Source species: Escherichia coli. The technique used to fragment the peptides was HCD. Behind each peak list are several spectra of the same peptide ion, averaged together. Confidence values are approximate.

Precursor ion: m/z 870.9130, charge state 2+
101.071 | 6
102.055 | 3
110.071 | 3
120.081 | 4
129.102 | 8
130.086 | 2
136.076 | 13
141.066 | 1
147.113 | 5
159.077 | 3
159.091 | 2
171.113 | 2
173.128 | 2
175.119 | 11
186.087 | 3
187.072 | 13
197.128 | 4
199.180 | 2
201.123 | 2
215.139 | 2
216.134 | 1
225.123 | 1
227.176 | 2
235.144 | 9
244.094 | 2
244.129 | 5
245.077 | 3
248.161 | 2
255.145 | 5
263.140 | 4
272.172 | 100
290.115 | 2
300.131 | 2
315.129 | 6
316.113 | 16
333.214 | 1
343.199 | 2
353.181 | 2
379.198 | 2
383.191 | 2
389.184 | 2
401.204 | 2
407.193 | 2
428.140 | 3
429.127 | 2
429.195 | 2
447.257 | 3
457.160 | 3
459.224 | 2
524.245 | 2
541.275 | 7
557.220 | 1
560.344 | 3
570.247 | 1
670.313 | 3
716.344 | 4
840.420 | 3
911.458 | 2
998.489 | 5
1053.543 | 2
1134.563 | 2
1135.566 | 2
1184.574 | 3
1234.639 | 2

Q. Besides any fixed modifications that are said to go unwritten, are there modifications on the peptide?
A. Reportable modification: yes; deamidation on Q3.

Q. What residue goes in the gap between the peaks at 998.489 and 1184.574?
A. Spacing 186.085 -> tryptophan (W), residue mass 186.079.

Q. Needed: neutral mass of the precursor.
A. 1739.811 Da = 2 × (m/z − 1.00728).

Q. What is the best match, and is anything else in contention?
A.
* ADQ[Deamidated]IQWSAGIEPGDPR | 0.95

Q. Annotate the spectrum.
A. 272.17 y2 | 316.11 b3 | 187.07 b2 | 175.12 y1 | 541.28 y5 | 101.07 Imm-Q | 998.49 y10 | 255.15 y2-NH3 | 1184.57 y11 | 245.08 int. DQ[Deamidated] | 840.42 y8 | 102.06 Imm-E | 670.31 y6 | 159.08 a2 | 911.46 y9 | 429.20 b4 | 524.25 y5-NH3 | 159.09 Imm-W | 171.11 int. GI | 401.20 a4